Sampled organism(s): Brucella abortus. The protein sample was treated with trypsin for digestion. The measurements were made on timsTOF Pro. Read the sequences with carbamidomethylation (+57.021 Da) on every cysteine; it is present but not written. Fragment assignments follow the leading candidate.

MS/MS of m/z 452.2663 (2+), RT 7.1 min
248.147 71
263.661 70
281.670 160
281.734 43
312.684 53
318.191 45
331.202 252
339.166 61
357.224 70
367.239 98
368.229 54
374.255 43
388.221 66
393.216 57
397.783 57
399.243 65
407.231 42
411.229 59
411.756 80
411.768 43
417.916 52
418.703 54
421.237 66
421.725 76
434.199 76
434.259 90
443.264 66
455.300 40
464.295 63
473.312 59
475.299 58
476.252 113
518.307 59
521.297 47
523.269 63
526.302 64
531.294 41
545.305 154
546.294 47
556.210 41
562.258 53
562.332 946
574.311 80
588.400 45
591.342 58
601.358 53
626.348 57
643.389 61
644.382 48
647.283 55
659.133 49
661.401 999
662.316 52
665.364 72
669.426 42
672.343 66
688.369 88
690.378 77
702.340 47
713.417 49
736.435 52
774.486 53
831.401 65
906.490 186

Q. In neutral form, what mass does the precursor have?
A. Applying (m/z − 1.00728) × 2 yields 902.518 Da.

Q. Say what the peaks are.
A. y3 at 374.26; y4 at 475.30; y5 at 562.33; y5++ at 281.67; y6 at 661.40; y6++ at 331.20; y7 at 774.49; y3-NH3 at 357.22; y5-NH3 at 545.31; y6-H2O at 643.39; b4-H2O at 411.23; precursor-H2O++ at 443.26; int(STAK) at 388.22

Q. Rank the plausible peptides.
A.
- EIVSTAKR 99%

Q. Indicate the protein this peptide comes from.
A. Small ribosomal subunit protein uS10 (rpsJ, Q57CQ7), residues 24 to 31.

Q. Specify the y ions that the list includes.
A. y3, y4, y5, y6 and y7.

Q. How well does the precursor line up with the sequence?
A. From the calculated m/z, 452.2665, an error of -0.5 ppm follows.

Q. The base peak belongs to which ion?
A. The peak at m/z 661.401 belongs to y6, i.e. the last 6 residues (VSTAKR), charge 1+.